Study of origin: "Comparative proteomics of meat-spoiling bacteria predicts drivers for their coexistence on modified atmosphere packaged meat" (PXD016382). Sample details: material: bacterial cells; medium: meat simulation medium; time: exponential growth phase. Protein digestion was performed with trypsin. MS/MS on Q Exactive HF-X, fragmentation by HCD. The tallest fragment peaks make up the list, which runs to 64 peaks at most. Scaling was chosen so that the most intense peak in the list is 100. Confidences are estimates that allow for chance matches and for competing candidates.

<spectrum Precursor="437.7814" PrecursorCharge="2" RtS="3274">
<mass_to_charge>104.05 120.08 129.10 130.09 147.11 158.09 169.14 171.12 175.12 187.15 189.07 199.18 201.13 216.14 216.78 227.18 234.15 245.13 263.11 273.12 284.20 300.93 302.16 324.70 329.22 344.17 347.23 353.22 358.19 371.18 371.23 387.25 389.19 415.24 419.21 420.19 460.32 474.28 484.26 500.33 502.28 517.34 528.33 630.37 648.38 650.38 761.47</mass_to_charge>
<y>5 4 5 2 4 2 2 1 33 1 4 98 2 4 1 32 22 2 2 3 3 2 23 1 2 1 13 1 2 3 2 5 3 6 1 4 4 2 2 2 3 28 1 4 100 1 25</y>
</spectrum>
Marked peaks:
147.11 → y1 +K
234.15 → y2 +S
347.23 → y3 +L
460.32 → y4 +L
517.34 → y5 +G
648.38 → y6 +M
324.70 → y6^2
761.47 → y7 +L
227.18 → b2 +LL
415.24 → b4 +MG
528.33 → b5 +L
129.10 → y1-18
130.09 → y1-17
216.14 → y2-18
329.22 → y3-18
630.37 → y6-18
199.18 → a2
387.25 → a4
500.33 → a5
171.12 → internal GL
189.07 → internal MG
201.13 → internal LS
245.13 → internal LM
284.20 → internal GLL
302.16 → internal LMG
371.23 → internal GLLS
104.05 → imm(M)
Peptide: LLMGLLSK
Chance of being right: 99%
Alternatives: none
Modified residues: none; Calculated mass: 873.5358 Da; Error: +14.3 ppm; Intensity explained: 84%; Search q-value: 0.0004; Measured neutral mass: 873.548 Da; Stretches of unproven order: none